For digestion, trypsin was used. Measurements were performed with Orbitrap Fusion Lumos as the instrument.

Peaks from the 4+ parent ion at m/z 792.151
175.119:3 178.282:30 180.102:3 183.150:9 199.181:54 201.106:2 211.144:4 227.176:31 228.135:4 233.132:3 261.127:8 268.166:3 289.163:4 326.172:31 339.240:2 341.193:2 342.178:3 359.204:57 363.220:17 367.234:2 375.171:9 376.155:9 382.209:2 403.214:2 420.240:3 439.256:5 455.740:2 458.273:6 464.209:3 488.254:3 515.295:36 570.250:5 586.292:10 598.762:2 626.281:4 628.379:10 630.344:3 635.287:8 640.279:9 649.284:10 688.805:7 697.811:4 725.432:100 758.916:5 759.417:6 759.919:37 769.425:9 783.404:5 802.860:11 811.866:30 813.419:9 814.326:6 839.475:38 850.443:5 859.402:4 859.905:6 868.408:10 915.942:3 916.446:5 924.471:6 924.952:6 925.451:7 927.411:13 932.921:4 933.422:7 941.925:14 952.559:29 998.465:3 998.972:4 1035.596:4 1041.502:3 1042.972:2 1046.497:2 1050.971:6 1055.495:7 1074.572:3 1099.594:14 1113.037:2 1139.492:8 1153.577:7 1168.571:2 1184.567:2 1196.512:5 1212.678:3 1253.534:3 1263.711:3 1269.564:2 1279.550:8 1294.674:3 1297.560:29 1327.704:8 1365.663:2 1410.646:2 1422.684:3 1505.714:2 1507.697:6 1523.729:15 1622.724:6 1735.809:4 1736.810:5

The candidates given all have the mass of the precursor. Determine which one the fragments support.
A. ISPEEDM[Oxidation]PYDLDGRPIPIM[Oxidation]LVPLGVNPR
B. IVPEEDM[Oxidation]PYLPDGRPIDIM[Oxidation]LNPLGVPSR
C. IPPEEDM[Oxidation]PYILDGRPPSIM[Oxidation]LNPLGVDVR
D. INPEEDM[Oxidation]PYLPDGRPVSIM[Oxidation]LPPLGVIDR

Answer B: IVPEEDM[Oxidation]PYLPDGRPIDIM[Oxidation]LNPLGVPSR.

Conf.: 0.98
Matched peaks: 175.12 y1 | 268.17 internal PLG | 326.17 internal VPE | 341.19 y3-18 | 342.18 y3-17 | 359.20 y3 | 363.22 y7^2 | 367.23 internal PLGV | 375.17 internal M[Oxidation]LN | 376.16 internal DIM[Oxidation] | 382.21 internal NPLG | 420.24 y8^2 | 439.26 b4 | 458.27 y4 | 488.25 internal IM[Oxidation]LN | 515.30 y5 | 586.29 internal PYLPD | 628.38 y6 | 725.43 y7 | 769.43 y14^2 | 839.48 y8 | 927.41 b8 | 952.56 y9 | 1035.60 y10-64 | 1099.59 y10 | 1212.68 y11 | 1263.71 y12-64 | 1327.70 y12